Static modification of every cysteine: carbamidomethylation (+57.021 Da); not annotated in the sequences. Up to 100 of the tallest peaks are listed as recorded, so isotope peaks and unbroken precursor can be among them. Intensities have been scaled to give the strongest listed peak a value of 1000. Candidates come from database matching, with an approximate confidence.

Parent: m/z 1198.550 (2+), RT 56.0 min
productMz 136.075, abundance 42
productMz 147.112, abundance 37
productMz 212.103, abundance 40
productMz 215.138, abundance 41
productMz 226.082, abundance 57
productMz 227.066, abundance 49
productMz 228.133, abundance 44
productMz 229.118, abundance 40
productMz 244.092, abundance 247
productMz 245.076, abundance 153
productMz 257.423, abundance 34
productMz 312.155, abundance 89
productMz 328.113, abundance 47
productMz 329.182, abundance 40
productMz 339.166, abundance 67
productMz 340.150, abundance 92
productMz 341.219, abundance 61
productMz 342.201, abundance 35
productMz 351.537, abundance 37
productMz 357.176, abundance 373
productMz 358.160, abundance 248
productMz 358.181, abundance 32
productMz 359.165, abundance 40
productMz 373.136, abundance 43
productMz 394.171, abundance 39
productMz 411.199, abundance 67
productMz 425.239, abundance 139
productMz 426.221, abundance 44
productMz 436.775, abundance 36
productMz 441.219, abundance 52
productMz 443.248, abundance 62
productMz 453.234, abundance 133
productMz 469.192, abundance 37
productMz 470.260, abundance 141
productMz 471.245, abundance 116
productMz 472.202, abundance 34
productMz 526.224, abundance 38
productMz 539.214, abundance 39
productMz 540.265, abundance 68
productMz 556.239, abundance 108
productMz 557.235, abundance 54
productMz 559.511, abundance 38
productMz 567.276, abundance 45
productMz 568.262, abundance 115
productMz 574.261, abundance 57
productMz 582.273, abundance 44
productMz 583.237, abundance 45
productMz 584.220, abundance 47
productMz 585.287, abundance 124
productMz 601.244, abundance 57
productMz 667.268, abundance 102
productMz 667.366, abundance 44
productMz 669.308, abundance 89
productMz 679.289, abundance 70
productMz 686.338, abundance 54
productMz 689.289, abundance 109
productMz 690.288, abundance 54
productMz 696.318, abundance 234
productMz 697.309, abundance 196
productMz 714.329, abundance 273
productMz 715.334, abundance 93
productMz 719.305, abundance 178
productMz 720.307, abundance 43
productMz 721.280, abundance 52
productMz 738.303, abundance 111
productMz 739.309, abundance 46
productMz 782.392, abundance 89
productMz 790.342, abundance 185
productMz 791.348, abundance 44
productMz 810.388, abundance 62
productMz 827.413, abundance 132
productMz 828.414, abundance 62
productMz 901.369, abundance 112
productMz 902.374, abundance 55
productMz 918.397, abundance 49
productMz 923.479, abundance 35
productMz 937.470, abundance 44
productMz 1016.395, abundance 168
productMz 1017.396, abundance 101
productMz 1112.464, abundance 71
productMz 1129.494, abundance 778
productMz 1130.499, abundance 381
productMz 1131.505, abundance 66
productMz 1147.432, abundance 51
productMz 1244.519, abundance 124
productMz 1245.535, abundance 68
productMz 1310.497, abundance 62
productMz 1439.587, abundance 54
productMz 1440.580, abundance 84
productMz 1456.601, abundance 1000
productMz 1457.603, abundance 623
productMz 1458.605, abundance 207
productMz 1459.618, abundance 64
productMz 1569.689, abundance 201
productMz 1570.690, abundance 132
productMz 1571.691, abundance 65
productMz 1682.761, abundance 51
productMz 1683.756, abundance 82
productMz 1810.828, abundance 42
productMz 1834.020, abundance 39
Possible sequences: {"EDLLNEIIPDDPNQAYDMYK": "high, 99%"}
PTMs: none
Formula: C105H158N24O38S
Monoisotopic mass: 2395.0890 Da
Backbone bonds with an ion: 15 of 19
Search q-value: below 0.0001
Explained peaks: y(1) +K 147.112 | y(3) +MY 441.219 | y(4) +D 556.239 | y(5) +Y 719.305 | y(6) +A 790.342 | y(7) +Q 918.397 | y(9) +PN 1129.494 | y(10) +D 1244.519 | y(12) +PD 1456.601 | y(13) +I 1569.689 | y(14) +I 1682.761 | b(2) +ED 245.076 | b(3) +L 358.160 | b(4) +L 471.245 | b(5) +N 585.287 | b(6) +E 714.329 | b(7) +I 827.413 | y(4)-17 539.214 | y(7)-17 901.369 | y(9)-17 1112.464 | y(12)-17 1439.587 | b(2)-18 227.066 | b(3)-18 340.150 | b(4)-18 453.234 | b(5)-18 567.276 | b(5)-17 568.262 | b(6)-18 696.318 | b(7)-17 810.388 | a(4) 443.248 | a(6) 686.338 | PN internal 212.103 | NE-18 internal 226.082 | LN internal 228.133 | DL internal 229.118 | NE internal 244.092 | PDD internal 328.113 | LNE-18 internal 339.166 | LLN internal 341.219 | DLL internal 342.201 | LNE internal 357.176 | PNQA internal 411.199 | LLNE internal 470.260 | PNQAY internal 574.261 | PDDPNQ internal 667.268 | PNQAYD internal 689.289 | Y immonium 136.075 | LNE internal M+1 358.181 | b(3) M+1 359.165 | PNQAYD internal M+1 690.288 | b(6) M+1 715.334 | y(5) M+1 720.307 | y(6) M+1 791.348 | b(7) M+1 828.414 | y(7)-17 M+1 902.374 | y(9) M+1 1130.499 | y(9) M+2 1131.505 | y(12)-17 M+1 1440.580 | y(12) M+1 1457.603 | y(12) M+2 1458.605 | y(12) M+3 1459.618 | y(13) M+1 1570.690 | y(13) M+2 1571.691 | y(14) M+1 1683.756

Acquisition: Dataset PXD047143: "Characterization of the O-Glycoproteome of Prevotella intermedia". The biological source of the sample is Prevotella intermedia ATCC 25611 = DSM 20706. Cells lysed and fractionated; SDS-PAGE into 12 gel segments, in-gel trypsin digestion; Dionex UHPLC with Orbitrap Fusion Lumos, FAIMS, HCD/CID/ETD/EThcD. The sample: strain: ATCC 25611. Enzyme used for proteolysis: trypsin. These spectra were measured on Orbitrap Fusion Lumos.